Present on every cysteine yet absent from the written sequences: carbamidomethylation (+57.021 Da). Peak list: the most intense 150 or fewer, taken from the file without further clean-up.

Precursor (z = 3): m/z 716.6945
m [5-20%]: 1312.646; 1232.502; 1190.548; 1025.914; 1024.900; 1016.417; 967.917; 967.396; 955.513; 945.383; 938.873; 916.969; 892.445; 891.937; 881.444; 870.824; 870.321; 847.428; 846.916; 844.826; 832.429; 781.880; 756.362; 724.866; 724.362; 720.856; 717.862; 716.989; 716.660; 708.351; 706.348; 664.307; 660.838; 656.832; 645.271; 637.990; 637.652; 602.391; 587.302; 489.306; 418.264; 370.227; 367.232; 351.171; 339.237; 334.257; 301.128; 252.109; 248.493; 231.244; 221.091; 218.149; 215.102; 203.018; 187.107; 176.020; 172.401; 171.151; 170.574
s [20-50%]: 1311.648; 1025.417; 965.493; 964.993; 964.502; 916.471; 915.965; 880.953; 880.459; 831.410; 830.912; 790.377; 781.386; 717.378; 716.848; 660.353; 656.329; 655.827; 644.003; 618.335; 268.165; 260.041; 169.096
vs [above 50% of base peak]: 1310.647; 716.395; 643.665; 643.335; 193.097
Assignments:
* 193.097 = a2
* 218.149 = y2
* 221.091 = b2
* 268.165 = internal PAV
* 367.232 = internal PAVV
* 370.227 = y7 2+
* 418.264 = y4
* 489.306 = y5
* 602.391 = y6
* 618.335 = internal PAVVNH
* 643.335 = y18 3+
* 643.665 = y18 3+ M+1
* 644.003 = y18 3+ M+2
* 655.827 = y12 2+
* 656.329 = y12 2+ M+1
* 656.832 = y12 2+ M+2
* 724.362 = y13 2+
* 724.866 = y13 2+ M+1
* 781.386 = y14 2+
* 830.912 = y15 2+
* 831.410 = y15 2+ M+1
* 880.459 = y16 2+
* 880.953 = y16 2+ M+1
* 915.965 = y17 2+
* 916.471 = y17 2+ M+1
* 916.969 = y17 2+ M+2
* 955.513 = y9
* 964.502 = y18 2+
* 1310.647 = y12
* 1311.648 = y12 M+1
* 1312.646 = y12 M+2
Putative IDs: {"GYPAVVNHPEETDHLASIAK": "confident"}
PTMs: none
Formula: C95H146N26O31
Monoisotopic mass: 2147.0647 Da
Precursor mass error: -1.4 ppm
Matched intensity: 54%
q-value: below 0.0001
Taxon: Bacillus atrophaeus

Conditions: Sample source (organism): Bacillus atrophaeus ATCC 9372. Digested with trypsin. The instrument was Q Exactive HF.